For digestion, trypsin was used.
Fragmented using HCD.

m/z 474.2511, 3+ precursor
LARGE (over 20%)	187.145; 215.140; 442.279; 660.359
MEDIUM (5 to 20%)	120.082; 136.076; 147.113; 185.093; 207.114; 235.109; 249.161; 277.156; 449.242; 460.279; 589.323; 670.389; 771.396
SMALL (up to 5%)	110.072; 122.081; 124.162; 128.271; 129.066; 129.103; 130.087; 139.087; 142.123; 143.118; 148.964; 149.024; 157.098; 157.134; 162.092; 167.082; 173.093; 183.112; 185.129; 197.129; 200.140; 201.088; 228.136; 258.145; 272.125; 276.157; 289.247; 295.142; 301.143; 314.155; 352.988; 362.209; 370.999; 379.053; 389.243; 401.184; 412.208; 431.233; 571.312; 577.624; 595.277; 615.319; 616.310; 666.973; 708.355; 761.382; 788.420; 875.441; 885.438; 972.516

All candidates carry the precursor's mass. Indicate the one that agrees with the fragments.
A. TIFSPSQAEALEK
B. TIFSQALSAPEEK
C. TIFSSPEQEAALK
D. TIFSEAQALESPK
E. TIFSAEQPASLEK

Option: A; peptide: TIFSPSQAEALEK.

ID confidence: 99%
Peak labels:
- 120.082: F immonium
- 129.103: y1-18
- 130.087: y1-17
- 147.113: y1
- 157.098: SP-28 internal
- 157.134: AL-28 internal
- 167.082: SP-18 internal
- 173.093: AE-28 internal
- 185.093: SP internal
- 185.129: AL internal
- 187.145: a2
- 197.129: b2-18
- 201.088: AE internal
- 207.114: FS-28 internal
- 215.140: b2
- 235.109: FS internal
- 258.145: y2-18
- 272.125: SPS internal
- 276.157: y2
- 362.209: b3
- 389.243: y3
- 431.233: b4-18
- 449.242: b4
- 460.279: y4
- 571.312: y5-18
- 589.323: y5
- 615.319: b6-18
- 660.359: y6
- 761.382: b7
- 771.396: y7-17
- 788.420: y7